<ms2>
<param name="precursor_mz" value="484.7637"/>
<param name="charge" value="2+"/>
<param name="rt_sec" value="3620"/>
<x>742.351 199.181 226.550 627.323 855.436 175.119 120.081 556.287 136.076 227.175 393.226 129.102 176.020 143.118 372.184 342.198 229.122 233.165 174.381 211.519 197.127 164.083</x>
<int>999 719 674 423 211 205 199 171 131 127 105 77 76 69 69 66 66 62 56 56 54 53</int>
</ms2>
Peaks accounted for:
175.119  y1
393.226  y3
556.287  y4
627.323  y5
742.351  y6
855.436  y7
227.175  b2
199.181  a2
120.081  immonium F
136.076  immonium Y
Best match: LLDAYFAR
Assignment confidence: almost certain, 99%
Modified residues: none; Molecular formula: C46H69N11O12; Monoisotopic mass: 967.5127 Da; Order not fixed by the main ion series: F6-A7

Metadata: The sample comes from Fomitopsis pinicola. Proteolysis was carried out with trypsin. Mass spectrometer: Orbitrap Exploris 480.